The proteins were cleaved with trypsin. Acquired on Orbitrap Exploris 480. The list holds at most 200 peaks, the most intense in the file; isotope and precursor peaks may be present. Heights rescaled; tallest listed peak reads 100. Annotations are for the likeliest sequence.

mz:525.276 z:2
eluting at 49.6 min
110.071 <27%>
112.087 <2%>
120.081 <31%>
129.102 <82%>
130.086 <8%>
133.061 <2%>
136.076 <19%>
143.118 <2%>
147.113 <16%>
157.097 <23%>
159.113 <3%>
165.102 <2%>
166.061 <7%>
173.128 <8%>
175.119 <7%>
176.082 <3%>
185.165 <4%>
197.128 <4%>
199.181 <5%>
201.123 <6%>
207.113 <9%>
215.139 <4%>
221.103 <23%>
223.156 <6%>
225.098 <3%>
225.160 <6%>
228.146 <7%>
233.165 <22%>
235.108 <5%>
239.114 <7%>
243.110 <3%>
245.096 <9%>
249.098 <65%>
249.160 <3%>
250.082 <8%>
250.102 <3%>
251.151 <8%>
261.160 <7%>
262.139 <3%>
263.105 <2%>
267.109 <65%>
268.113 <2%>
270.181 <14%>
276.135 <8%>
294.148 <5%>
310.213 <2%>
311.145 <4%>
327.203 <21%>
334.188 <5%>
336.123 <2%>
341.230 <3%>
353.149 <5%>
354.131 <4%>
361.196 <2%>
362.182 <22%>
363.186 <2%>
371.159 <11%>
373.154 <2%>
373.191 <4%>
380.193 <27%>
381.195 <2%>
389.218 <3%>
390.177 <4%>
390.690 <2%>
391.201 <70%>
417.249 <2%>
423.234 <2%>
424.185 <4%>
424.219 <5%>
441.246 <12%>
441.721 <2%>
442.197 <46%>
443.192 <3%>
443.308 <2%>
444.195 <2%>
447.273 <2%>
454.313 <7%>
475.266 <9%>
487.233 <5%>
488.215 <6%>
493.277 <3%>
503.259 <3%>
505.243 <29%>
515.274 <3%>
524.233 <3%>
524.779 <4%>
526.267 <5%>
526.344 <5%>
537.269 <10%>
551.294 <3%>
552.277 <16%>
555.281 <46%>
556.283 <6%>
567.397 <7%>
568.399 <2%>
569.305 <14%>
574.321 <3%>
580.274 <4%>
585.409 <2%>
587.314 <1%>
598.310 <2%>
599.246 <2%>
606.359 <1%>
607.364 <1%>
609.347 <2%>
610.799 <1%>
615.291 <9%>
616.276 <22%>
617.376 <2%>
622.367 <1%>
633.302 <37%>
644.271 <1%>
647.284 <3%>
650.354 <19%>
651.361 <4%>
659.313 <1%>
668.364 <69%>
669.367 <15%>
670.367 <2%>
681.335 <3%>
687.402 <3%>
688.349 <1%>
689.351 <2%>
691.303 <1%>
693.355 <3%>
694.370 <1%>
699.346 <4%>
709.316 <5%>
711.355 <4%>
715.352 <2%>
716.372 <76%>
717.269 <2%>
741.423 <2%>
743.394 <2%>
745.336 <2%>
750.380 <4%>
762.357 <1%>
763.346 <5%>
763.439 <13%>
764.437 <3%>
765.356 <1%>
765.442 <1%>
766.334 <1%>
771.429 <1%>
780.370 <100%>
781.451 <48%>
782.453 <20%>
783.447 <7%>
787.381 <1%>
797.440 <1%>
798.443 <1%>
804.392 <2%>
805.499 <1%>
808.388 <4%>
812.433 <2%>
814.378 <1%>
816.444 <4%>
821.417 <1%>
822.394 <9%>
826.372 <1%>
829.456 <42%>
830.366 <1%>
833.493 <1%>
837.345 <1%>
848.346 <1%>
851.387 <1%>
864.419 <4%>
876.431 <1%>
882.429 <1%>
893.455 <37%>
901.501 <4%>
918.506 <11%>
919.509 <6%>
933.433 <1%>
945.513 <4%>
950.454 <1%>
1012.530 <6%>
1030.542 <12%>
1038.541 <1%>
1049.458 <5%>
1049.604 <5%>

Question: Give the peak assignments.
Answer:
147.113 y1
294.148 y2
391.201 y3
505.243 y4
633.302 y5
780.370 y6
390.690 y6^2
893.455 y7
157.097 b2
270.181 b3
417.249 b4
130.086 y1-NH3
327.203 y3-CH4SO
373.191 y3-H2O
441.246 y4-CH4SO
487.233 y4-H2O
488.215 y4-NH3
569.305 y5-CH4SO
616.276 y5-NH3
716.372 y6-CH4SO
763.346 y6-NH3
829.456 y7-CH4SO
876.431 y7-NH3
129.102 a2
493.277 precursor-CH4SO^2
389.218 internal-IFQ
390.177 internal-FQN
503.259 internal-IFQN
120.081 immonium F

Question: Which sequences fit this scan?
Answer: GVIFQNPM(+15.99)K, 99%

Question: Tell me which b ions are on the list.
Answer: b2, b3 and b4.